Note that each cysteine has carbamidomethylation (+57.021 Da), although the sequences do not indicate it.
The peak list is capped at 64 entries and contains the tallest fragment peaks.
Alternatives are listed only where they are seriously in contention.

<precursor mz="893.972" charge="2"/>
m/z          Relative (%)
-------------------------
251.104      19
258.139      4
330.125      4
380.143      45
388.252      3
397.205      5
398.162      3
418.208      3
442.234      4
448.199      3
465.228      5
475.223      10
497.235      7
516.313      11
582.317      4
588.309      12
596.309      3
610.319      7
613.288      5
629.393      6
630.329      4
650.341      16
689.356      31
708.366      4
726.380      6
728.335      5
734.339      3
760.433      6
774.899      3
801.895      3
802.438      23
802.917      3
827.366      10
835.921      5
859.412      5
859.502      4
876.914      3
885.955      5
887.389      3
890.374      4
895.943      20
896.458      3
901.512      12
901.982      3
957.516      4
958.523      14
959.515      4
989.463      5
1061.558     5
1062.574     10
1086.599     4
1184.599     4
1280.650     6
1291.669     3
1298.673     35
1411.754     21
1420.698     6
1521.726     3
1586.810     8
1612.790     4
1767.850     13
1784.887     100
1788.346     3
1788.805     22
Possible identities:
1. ALQEGNLSDVMIQIQK (very likely)
Modifications: none
Formula: C76H131N21O26S
Calculated monoisotopic mass: 1785.9295 Da
Backbone bonds with an ion: 9 of 15
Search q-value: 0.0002
Source protein: GTP-binding protein (Ifi47, Q61635)
Species: Mus musculus
Neutral mass: 1785.929 Da
Marked peaks:
y2-NH3: 258.139
y3: 388.252
b4: 442.234
y4: 516.313
b6: 613.288
y5: 629.393
b7-H2O: 708.366
b7: 726.380
y6: 760.433
y14++: 801.895
y7: 859.502
y9: 1061.558

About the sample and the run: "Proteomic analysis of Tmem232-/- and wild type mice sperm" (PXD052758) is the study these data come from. The sample material stems from Mus musculus. Recorded for this sample: material: sperm from caudal epididymis; time: 8 weeks old; multiplexed genotypes: Tmem232 knockout and wild type. Protein cleavage by trypsin. These spectra were measured on timsTOF Pro. Multiply charged fragments may be listed at their singly charged m/z, since the data were charge-deconvoluted.